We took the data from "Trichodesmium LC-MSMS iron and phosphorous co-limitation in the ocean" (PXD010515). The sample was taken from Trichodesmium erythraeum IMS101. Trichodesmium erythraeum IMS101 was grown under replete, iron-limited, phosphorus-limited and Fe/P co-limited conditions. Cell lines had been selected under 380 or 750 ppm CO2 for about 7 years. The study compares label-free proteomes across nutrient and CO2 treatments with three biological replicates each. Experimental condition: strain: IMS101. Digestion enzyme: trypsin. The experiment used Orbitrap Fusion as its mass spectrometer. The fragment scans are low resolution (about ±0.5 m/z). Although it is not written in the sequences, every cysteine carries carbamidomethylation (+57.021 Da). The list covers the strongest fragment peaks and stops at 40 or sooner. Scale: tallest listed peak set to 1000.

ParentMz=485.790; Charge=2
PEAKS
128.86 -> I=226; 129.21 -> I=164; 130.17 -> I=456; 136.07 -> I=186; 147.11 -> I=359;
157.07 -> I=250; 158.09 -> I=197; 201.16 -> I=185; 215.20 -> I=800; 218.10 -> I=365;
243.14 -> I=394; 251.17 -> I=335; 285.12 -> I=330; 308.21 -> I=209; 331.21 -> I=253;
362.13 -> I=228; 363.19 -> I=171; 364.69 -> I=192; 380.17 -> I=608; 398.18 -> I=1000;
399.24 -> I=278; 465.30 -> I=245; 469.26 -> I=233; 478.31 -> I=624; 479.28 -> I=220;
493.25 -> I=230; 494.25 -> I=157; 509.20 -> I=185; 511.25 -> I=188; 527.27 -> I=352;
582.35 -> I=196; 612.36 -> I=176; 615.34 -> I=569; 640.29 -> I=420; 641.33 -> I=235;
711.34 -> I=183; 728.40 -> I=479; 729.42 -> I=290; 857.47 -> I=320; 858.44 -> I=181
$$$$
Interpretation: LELHFIAK
Confidence: confident
Lower-ranked matches: none
Molecular formula: C47H75N11O11 | Theoretical neutral mass: 969.5648 Da | Share of listed intensity explained: 51% | Backbone bonds with an ion: 7 of 7 | Protein: DNA-directed RNA polymerase subunit beta (rpoB, Q110H1) | Species: Trichodesmium erythraeum | Precursor neutral mass: 969.565 Da | Order not fixed by the main ion series: none
Fragment annotation: {"y1": 147.11, "y2-NH3": 201.16, "a2": 215.20, "y2": 218.10, "b2": 243.14, "y5²⁺": 308.21, "y3": 331.21, "y6²⁺": 364.69, "a4": 465.30, "y4": 478.31, "y4 iso1": 479.28, "b4": 493.25, "a5": 612.36, "y5": 615.34, "b5": 640.29, "y6": 728.40, "y6 iso1": 729.42, "y7": 857.47, "y7 iso1": 858.44}